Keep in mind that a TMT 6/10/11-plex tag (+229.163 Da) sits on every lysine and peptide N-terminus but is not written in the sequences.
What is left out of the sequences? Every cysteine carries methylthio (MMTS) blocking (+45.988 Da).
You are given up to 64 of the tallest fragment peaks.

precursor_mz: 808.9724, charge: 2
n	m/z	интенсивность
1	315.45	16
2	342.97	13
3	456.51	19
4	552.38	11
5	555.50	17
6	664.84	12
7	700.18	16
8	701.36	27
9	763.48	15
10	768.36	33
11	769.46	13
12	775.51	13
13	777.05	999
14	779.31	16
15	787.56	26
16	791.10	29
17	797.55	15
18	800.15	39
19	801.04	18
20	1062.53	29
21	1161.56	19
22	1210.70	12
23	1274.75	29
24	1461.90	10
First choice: ILVNM(ox)AAGQVSIR [90%]
PTMs: oxidation on M5
Calculated monoisotopic mass: 1615.9283 Da
Error: +1.2 ppm
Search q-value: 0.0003
Taxon: Homo sapiens
Precursor neutral mass: 1615.930 Da
Interpreted peaks:
ion	m/z
y10+	1062.53
y12+	1274.75
p-H2O++	800.15

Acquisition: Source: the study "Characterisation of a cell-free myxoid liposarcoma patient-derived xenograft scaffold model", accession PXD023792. The sample was sourced from Homo sapiens. The study builds a cell-free 3D model of myxoid liposarcoma by decellularising patient-derived xenograft tumours grown in nude mice. Mass spectrometry characterised the protein composition of the scaffolds (four replicates), which were then repopulated with sarcoma cells with or without FUS::DDIT3 expression and studied by RNA sequencing. Conditions of this sample: material: decellularised tumour scaffold; clinical group: myxoid liposarcoma. The proteins were cleaved with trypsin. How were the spectra acquired? On Orbitrap Fusion, using CID. The fragment scans are low resolution (about ±0.5 m/z).